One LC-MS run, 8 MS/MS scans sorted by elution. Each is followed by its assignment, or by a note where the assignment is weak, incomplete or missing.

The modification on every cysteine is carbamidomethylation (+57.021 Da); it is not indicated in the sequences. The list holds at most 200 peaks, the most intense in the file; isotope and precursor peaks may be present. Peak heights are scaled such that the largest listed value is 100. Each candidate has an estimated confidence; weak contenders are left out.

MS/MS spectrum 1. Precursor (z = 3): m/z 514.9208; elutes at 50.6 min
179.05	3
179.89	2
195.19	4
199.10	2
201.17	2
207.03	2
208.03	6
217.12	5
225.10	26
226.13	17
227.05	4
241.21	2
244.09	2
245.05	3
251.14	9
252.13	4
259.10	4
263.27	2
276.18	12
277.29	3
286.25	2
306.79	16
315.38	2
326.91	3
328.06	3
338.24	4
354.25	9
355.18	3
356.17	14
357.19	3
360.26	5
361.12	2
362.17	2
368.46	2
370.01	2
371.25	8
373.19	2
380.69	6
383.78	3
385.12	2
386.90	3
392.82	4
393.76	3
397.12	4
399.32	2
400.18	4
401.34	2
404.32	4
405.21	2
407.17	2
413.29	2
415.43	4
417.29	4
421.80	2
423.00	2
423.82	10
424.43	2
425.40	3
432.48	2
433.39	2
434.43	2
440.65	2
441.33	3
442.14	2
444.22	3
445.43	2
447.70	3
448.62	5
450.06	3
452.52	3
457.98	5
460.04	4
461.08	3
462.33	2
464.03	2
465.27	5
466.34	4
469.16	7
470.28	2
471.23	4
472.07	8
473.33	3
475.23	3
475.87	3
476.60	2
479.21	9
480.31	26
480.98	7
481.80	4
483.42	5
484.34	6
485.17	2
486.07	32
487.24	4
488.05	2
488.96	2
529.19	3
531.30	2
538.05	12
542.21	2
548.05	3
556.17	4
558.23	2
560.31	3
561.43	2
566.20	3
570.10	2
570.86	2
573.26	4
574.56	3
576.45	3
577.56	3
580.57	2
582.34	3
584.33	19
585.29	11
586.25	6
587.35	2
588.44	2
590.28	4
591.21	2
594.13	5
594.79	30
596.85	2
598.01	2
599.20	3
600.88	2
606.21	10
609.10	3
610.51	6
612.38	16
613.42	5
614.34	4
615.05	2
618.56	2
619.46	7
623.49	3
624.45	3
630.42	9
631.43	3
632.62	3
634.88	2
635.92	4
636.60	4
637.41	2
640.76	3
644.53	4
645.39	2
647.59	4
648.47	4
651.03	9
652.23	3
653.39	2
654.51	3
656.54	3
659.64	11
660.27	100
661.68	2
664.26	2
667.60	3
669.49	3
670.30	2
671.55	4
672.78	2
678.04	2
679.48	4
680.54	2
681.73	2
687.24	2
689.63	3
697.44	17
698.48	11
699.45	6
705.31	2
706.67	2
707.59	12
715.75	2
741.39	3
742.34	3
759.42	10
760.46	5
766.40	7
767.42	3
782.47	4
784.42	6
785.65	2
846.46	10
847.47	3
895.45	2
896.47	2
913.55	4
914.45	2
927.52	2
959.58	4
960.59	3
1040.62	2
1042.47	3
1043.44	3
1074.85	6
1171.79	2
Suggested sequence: SHMLDLSEEPKKE
Estimated confidence: very strong
Next best: none
PTMs: none
Molecular formula: C65H107N17O24S
Error: +0.7 ppm
Source protein: Fructose-bisphosphate aldolase (fba1, P36580)
Protein positions: 139-151
Taxon: Schizosaccharomyces pombe
Residues whose order the peaks leave open: K12-E13
Ion assignments:
- 276.18: y2
- 404.32: y3
- 251.14: y4^2
- 630.42: y5
- 759.42: y6
- 846.46: y7
- 423.82: y7^2
- 959.58: y8
- 480.31: y8^2
- 538.05: y9^2
- 594.79: y10^2
- 660.27: y11^2
- 486.07: y12^3
- 225.10: b2
- 356.17: b3
- 584.33: b5
- 697.44: b6
- 784.42: b7
- 1042.47: b9
- 612.38: y5-H2O
- 651.03: y11-H2O^2
- 357.19: b3 M+1
- 613.42: y5-H2O M+1
- 631.43: y5 M+1
- 760.46: y6 M+1
- 847.47: y7 M+1
- 960.59: y8 M+1

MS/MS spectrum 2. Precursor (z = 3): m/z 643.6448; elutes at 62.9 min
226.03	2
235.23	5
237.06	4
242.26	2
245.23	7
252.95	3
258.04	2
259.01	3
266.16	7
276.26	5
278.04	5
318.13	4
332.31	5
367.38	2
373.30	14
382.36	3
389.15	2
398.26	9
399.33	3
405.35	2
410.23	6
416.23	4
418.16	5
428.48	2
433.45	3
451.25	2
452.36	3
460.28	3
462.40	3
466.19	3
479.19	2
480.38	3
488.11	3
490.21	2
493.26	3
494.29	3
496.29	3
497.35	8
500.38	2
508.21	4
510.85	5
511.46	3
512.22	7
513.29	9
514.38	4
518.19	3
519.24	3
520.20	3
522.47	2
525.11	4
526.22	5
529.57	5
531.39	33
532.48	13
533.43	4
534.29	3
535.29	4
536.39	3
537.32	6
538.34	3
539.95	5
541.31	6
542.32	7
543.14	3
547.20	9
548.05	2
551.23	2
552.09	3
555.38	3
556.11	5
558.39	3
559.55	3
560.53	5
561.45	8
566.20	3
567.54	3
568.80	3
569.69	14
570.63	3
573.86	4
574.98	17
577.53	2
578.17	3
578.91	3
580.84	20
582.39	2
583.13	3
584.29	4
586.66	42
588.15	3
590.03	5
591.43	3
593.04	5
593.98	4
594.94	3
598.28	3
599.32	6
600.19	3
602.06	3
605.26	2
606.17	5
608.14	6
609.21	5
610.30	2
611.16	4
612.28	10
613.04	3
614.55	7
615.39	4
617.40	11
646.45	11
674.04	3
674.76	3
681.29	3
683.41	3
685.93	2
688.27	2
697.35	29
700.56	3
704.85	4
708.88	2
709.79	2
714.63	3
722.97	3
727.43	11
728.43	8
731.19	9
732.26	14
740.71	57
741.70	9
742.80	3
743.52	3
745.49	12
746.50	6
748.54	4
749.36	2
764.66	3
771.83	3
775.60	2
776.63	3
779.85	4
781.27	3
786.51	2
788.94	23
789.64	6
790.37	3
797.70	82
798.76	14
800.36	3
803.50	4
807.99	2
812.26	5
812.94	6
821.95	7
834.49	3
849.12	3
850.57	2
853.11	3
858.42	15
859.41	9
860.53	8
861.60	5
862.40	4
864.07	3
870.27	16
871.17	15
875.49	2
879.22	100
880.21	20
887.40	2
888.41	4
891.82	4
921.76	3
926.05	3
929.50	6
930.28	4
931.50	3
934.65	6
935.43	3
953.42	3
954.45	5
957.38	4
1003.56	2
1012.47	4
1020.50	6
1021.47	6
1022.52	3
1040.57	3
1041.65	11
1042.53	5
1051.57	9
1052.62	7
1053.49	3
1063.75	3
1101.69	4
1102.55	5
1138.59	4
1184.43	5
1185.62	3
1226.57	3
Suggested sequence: ATYNSIMKCDVDIRKD
Estimated confidence: very strong
Next best: none
PTMs: only the fixed ones
Molecular formula: C80H133N23O28S2
Error: -0.3 ppm
Source protein: Actin (act1, P10989)
Protein positions: 277-292
Taxon: Schizosaccharomyces pombe
Residues whose order the peaks leave open: A1-T2, I6-M7, C9-D10, I13-D16
Ion assignments:
- 531.39: y4
- 646.45: y5
- 745.49: y6
- 373.30: y6^2
- 1020.50: y8
- 574.98: y9^2
- 740.71: y12^2
- 797.70: y13^2
- 879.22: y14^2
- 586.66: y14^3
- 537.32: b5
- 513.29: y4-H2O
- 727.43: y6-H2O
- 1051.57: b9-H2O
- 532.48: y4 M+1
- 746.50: y6 M+1
- 1052.62: b9-H2O M+1

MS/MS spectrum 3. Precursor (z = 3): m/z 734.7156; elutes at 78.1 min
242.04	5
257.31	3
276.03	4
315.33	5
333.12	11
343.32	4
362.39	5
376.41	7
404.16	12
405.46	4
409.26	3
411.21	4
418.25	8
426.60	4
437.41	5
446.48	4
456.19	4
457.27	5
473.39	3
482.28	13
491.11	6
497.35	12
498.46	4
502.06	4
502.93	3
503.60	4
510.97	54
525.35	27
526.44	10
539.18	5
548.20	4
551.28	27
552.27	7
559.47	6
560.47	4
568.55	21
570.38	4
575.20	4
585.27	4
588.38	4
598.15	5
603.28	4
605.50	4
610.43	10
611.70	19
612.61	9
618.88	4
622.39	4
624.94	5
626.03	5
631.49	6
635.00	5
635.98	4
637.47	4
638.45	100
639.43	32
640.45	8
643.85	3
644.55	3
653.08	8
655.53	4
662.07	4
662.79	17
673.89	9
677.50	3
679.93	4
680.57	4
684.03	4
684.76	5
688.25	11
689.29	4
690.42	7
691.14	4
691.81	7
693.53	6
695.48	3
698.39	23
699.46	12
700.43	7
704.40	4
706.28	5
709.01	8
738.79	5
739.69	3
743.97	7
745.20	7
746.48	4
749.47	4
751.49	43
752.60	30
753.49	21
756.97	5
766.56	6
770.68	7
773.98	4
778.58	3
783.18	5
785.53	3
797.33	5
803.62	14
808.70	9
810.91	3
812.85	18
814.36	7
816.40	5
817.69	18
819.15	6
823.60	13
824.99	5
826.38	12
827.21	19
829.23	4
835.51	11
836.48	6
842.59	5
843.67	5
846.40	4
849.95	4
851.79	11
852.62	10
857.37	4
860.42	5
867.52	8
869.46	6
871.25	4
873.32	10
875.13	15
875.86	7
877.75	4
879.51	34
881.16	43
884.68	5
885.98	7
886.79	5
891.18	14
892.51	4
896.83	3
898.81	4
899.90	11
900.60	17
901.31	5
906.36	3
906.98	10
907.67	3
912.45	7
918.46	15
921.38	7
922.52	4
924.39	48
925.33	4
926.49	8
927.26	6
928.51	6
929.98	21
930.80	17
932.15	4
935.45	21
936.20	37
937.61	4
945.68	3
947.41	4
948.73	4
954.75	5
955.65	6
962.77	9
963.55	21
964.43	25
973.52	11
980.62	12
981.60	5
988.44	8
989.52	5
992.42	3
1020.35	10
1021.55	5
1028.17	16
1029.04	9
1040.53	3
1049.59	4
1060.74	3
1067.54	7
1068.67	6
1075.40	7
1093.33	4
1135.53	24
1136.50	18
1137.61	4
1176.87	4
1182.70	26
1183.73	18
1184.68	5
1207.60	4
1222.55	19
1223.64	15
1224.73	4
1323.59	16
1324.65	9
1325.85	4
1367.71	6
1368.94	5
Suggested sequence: ARSPIILQTSN[Deamidated]GGAHFFAGKE
Estimated confidence: very strong
Next best: none
PTMs: deamidation on N11
Molecular formula: C98H152N28O30
Error: +0.9 ppm
Source protein: Fructose-bisphosphate aldolase (fba1, P36580)
Protein positions: 52-72
Taxon: Schizosaccharomyces pombe
Residues whose order the peaks leave open: A1-I5, G12-A14, G19-K20
Ion assignments:
- 333.12: y3
- 404.16: y4
- 551.28: y5
- 698.39: y6
- 835.51: y7
- 418.25: y7^2
- 510.97: y10^2
- 1135.53: y11
- 568.55: y11^2
- 1222.55: y12
- 1323.59: y13
- 662.79: y13^2
- 525.35: b5
- 638.45: b6
- 751.49: b7
- 879.51: b8
- 980.62: b9
- 1182.70: b11
- 1367.71: b14
- 826.38: b16^2
- 899.90: b17^2
- 1028.17: b20^2
- 891.18: b17-H2O^2
- 497.35: a5
- 610.43: a6
- 611.70: y12^2 or b12-H2O^2
- 935.45: b18^2 or y18-H2O^2
- 963.55: y9 or b9-NH3
- 526.44: b5 M+1
- 552.27: y5 M+1
- 639.43: b6 M+1
- 699.46: y6 M+1
- 836.48: y7 M+1
- 981.60: b9 M+1
- 1136.50: y11 M+1
- 1183.73: b11 M+1
- 1223.64: y12 M+1
- 1324.65: y13 M+1

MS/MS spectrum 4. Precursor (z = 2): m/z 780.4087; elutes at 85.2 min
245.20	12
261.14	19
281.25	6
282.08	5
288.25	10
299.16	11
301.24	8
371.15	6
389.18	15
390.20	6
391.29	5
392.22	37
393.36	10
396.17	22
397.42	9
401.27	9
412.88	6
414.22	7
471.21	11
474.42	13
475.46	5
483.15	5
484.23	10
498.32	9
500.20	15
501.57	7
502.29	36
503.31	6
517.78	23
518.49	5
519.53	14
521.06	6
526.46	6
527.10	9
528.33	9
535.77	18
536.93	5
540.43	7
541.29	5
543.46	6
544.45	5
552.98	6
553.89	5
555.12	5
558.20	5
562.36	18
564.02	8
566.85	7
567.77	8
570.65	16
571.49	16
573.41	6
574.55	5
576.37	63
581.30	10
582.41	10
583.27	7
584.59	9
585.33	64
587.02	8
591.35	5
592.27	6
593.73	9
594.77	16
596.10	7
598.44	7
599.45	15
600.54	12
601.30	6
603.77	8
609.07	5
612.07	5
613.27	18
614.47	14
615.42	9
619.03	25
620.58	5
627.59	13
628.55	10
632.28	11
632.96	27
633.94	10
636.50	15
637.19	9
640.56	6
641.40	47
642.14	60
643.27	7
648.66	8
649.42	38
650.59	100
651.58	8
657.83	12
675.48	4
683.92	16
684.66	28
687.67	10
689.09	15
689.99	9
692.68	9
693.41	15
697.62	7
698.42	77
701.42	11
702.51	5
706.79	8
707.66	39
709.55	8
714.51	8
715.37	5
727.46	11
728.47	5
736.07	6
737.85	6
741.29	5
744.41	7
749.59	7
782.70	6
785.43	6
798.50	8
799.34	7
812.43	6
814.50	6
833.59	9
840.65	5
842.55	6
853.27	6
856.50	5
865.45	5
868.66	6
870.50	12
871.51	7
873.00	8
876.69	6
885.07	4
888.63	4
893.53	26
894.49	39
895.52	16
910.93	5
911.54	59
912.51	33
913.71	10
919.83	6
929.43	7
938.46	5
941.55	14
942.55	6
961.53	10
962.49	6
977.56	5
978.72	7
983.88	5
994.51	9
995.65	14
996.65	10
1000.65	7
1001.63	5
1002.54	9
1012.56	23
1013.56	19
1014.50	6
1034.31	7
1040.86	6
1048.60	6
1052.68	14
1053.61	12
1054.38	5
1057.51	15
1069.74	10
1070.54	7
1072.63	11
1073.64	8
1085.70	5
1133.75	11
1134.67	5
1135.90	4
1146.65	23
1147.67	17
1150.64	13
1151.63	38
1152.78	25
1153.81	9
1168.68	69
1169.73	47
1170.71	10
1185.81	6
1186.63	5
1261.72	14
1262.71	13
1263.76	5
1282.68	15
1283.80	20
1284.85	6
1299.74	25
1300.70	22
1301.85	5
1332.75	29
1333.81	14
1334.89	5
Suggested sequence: QVAN[Deamidated]GQKAITGVMIE
Estimated confidence: strong
Next best: none
PTMs: deamidation on N4
Molecular formula: C66H114N18O23S
Error: +0.2 ppm
Source protein: Putative phospho-2-dehydro-3-deoxyheptonate aldolase (SPAC24H6.10c, Q09755)
Protein positions: 303-317
Taxon: Schizosaccharomyces pombe
Residues whose order the peaks leave open: Q1-V2, G11-V12, I14-E15
Ion assignments:
- 261.14: y2
- 392.22: y3
- 649.42: y6
- 833.59: y8
- 961.53: y9
- 1146.65: y11
- 1261.72: y12
- 1332.75: y13
- 299.16: b3
- 414.22: b4
- 471.21: b5
- 599.45: b6
- 727.46: b7
- 798.50: b8
- 911.54: b9
- 1012.56: b10
- 1168.68: b12
- 1299.74: b13
- 650.59: b13^2
- 744.41: y7-H2O
- 1072.63: y10-NH3
- 281.25: b3-H2O
- 396.17: b4-H2O
- 581.30: b6-H2O
- 893.53: b9-H2O
- 894.49: b9-NH3
- 1150.64: b12-H2O
- 1151.63: b12-NH3
- 1282.68: b13-NH3
- 393.36: y3 M+1
- 728.47: b7 M+1
- 895.52: b9-NH3 M+1
- 912.51: b9 M+1
- 962.49: y9 M+1
- 1013.56: b10 M+1
- 1073.64: y10-NH3 M+1
- 1147.67: y11 M+1
- 1152.78: b12-NH3 M+1
- 1169.73: b12 M+1
- 1262.71: y12 M+1
- 1300.70: b13 M+1
- 1333.81: y13 M+1

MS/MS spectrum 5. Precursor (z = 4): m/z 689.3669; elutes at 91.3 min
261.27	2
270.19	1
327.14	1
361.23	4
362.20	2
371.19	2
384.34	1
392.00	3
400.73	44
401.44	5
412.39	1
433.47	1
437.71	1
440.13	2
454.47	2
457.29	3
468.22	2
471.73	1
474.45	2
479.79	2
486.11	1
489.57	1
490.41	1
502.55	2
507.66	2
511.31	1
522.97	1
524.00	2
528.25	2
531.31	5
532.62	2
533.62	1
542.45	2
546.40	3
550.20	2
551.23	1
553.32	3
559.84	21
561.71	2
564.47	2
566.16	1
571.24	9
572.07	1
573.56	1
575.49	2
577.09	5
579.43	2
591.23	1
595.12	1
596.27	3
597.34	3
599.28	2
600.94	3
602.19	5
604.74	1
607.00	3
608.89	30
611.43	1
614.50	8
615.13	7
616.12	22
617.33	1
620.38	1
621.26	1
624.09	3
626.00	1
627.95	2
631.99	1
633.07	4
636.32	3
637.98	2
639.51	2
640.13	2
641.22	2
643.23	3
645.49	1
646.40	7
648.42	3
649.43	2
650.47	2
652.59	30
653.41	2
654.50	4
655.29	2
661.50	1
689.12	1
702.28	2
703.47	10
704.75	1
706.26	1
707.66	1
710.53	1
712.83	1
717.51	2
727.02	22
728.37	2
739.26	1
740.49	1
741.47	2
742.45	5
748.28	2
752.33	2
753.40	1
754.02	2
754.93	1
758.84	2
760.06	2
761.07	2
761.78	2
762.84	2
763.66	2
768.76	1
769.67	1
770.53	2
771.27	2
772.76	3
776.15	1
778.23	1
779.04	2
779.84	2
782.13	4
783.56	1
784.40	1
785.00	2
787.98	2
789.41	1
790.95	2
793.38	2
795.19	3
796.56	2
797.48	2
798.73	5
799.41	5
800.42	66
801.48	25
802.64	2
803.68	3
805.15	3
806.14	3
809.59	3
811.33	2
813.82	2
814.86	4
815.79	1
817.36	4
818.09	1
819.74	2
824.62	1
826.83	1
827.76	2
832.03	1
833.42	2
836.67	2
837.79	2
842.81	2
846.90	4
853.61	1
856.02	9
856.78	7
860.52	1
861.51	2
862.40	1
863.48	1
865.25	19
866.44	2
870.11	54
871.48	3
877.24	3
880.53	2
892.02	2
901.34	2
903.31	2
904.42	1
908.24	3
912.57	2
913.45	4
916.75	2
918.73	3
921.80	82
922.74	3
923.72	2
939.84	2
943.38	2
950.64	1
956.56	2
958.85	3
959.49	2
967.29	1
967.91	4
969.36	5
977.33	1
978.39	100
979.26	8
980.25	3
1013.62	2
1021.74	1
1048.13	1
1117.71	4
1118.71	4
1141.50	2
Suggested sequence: SSAFQPLKYGGKYTVTLIPGDGIGRE
Estimated confidence: very strong
Next best: none
PTMs: none
Molecular formula: C125H196N32O38
Error: -0.1 ppm
Source protein: Isocitrate dehydrogenase [NAD] subunit 1, mitochondrial (idh1, O13696)
Protein positions: 9-34
Taxon: Schizosaccharomyces pombe
Residues whose order the peaks leave open: S1-T16, G22-I23, G24-R25
Ion assignments:
- 361.23: y3
- 531.31: y5
- 646.40: y6
- 703.47: y7
- 800.42: y8
- 400.73: y8^2
- 913.45: y9
- 865.25: b16^2
- 921.80: b17^2
- 978.39: b18^2
- 652.59: b18^3
- 870.11: b25^3
- 856.02: b16-H2O^2
- 571.24: b16-H2O^3
- 801.48: y8 M+1

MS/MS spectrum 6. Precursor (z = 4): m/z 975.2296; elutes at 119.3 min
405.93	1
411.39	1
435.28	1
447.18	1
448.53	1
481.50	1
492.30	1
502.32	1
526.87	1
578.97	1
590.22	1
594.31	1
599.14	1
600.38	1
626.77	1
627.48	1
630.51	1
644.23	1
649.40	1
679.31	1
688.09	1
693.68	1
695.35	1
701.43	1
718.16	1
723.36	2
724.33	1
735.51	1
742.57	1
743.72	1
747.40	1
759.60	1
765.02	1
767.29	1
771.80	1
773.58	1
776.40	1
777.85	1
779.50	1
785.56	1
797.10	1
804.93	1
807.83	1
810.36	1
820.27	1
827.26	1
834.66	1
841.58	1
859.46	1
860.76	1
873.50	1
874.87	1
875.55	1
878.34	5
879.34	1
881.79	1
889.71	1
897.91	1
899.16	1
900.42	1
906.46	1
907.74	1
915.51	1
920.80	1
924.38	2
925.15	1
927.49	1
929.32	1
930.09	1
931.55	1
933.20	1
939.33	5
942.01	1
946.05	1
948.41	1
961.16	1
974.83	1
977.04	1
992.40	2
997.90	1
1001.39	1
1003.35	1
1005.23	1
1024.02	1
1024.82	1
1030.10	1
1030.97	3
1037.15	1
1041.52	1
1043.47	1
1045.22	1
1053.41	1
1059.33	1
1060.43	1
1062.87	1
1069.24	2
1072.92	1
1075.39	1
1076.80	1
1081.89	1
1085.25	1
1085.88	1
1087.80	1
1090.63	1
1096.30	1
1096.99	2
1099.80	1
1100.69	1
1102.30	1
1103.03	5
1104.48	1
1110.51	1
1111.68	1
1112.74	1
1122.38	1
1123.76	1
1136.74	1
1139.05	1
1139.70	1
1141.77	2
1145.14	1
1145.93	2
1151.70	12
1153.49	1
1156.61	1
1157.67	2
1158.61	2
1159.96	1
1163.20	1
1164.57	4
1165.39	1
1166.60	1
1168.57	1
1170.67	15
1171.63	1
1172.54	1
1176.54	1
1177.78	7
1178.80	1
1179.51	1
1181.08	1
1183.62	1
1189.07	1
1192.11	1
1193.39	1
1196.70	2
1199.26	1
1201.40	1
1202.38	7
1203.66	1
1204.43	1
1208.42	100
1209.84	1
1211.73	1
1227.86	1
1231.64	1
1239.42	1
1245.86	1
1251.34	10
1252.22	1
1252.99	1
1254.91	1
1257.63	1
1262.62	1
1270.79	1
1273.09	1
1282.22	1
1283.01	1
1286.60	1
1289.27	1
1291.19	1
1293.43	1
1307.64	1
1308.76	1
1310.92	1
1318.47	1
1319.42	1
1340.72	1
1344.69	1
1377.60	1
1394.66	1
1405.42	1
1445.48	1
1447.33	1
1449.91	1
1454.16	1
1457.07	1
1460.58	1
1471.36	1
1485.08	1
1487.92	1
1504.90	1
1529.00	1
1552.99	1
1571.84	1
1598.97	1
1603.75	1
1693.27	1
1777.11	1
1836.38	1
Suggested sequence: EKFN[Deamidated]PSEKVISNASCTTNCLAPLAKVINDTFGIEE
Estimated confidence: very weak
Next best: EKFNPSEKVISN[Deamidated]ASCTTNCLAPLAKVINDTFGIEE - very weak; EKFNPSEKVISNASCTTN[Deamidated]CLAPLAKVINDTFGIEE - very weak; EKFNPSEKVISNASCTTNCLAPLAKVINDTFGIEE picked at isotope +1 - very weak
Ion assignments, taking the likeliest candidate:
- 924.38: y8
- 1141.77: b20^2
- 992.40: b27^3
- 1151.70: b31^3
- 1170.67: b32^3
- 1208.42: b33^3 or y33-H2O^3
- 1251.34: b34^3 or y34-H2O^3

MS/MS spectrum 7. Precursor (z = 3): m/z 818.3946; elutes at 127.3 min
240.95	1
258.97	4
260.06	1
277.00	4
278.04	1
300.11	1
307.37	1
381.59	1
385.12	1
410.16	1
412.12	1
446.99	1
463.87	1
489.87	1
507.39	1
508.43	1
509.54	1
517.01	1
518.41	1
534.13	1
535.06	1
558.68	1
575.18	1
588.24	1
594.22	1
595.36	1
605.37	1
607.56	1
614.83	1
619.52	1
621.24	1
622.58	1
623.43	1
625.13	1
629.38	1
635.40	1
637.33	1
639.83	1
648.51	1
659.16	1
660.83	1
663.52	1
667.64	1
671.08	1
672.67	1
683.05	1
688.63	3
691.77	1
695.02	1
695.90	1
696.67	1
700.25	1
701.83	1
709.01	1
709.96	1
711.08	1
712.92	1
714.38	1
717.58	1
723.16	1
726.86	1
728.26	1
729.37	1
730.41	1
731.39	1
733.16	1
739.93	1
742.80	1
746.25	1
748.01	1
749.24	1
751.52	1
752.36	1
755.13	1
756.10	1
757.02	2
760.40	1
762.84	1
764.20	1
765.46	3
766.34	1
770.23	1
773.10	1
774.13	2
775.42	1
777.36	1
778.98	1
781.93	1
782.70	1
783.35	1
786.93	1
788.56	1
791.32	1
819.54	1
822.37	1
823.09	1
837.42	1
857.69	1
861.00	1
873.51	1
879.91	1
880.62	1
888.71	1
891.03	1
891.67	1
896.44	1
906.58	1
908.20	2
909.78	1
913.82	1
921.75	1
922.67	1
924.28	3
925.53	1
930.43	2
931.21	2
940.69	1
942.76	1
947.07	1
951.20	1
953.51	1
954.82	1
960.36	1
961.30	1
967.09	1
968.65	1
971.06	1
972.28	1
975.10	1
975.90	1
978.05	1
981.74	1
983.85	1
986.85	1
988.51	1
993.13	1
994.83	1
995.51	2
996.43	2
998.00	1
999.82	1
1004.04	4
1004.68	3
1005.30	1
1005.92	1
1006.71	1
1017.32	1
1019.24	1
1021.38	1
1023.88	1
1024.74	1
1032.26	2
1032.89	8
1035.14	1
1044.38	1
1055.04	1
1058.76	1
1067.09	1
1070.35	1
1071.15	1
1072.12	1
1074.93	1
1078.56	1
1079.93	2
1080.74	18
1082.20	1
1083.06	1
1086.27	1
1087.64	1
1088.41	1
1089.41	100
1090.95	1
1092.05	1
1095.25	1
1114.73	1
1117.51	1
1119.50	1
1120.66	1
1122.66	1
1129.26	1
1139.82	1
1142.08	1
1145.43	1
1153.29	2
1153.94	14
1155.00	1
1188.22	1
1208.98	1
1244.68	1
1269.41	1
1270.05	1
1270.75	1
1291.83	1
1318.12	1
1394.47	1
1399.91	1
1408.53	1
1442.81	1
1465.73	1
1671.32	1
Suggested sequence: SCTTNCLAPLAKVINDTFGIEE
Estimated confidence: strong
Next best: none
PTMs: only the fixed ones
Molecular formula: C104H169N27O37S2
Error: +0.2 ppm
Residues whose order the peaks leave open: S1-A8, P9-I14, N15-F18
Ion assignments:
- 277.00: y2
- 924.28: y8
- 908.20: b8
- 765.46: b14^2
- 1004.04: b18^2
- 1032.89: b19^2
- 1089.41: b20^2
- 1153.94: b21^2
- 258.97: y2-H2O
- 1080.74: b20-NH3^2

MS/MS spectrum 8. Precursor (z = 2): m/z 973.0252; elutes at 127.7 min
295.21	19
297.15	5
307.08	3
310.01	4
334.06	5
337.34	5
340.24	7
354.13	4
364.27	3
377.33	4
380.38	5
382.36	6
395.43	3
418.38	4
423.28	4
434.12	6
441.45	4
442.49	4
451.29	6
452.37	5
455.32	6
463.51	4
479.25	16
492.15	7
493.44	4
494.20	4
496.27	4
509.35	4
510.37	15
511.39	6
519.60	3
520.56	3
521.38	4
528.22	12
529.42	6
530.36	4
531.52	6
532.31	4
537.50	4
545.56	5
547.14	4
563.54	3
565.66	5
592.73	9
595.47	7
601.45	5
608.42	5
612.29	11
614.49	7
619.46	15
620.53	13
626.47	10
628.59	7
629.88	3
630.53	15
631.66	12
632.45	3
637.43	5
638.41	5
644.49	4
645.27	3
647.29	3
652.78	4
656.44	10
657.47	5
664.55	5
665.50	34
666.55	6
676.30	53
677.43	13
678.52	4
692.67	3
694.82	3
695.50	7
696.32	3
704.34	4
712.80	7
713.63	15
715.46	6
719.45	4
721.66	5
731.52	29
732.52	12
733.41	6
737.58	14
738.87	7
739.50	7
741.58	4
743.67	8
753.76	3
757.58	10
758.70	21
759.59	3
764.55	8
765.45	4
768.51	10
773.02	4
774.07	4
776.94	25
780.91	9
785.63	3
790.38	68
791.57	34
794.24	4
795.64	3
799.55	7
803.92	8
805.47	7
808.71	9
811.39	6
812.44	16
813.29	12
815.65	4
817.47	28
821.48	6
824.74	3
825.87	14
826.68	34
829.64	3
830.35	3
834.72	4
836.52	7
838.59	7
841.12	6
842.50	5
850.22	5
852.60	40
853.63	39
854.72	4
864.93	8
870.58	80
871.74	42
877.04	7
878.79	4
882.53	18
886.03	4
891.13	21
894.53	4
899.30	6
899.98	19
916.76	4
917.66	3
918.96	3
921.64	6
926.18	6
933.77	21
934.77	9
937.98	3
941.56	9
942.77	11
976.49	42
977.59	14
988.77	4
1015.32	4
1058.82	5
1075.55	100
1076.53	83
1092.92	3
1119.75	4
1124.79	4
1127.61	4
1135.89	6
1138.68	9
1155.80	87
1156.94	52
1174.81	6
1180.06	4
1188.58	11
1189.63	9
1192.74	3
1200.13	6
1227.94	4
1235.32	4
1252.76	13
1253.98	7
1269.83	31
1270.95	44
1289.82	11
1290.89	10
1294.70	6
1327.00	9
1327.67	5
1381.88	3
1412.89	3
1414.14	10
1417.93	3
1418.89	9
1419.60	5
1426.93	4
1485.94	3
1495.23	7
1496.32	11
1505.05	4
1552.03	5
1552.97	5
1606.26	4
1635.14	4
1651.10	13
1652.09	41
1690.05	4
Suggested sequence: [Delta:H(2)C(2)]-VITTSKTIVWNGPAGVFE
Estimated confidence: moderate
Next best: none
Ion assignments:
- 295.21: y2
- 451.29: y4
- 619.46: y6
- 676.30: y7
- 790.38: y8
- 976.49: y9
- 1075.55: y10
- 1188.58: y11
- 1289.82: y12
- 340.24: b3
- 528.22: b5
- 656.44: b6
- 757.58: b7
- 870.58: b8
- 1155.80: b10
- 1269.83: b11
- 1651.10: b16
- 423.28: b4-H2O
- 510.37: b5-H2O
- 739.50: b7-H2O
- 852.60: b8-H2O
- 1138.68: b10-NH3
- 1252.76: b11-NH3
- 511.39: b5-H2O M+1
- 657.47: b6 M+1
- 677.43: y7 M+1
- 791.57: y8 M+1
- 871.74: b8 M+1
- 977.59: y9 M+1
- 1076.53: y10 M+1
- 1156.94: b10 M+1
- 1189.63: y11 M+1
- 1290.89: y12 M+1

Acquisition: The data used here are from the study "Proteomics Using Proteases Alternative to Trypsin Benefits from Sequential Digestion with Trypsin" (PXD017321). Taxonomy: Schizosaccharomyces pombe OY26. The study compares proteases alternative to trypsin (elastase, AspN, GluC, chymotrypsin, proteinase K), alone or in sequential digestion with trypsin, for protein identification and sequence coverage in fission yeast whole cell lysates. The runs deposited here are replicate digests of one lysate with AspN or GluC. Recorded for this sample: strain: oy26; material: whole cell lysate; extract: in-gel digest with GluC. Peptides were produced with Glu-C as the protease. Setup: LTQ Orbitrap Elite, CID. Fragment masses are of low resolution, good to about 0.5 m/z.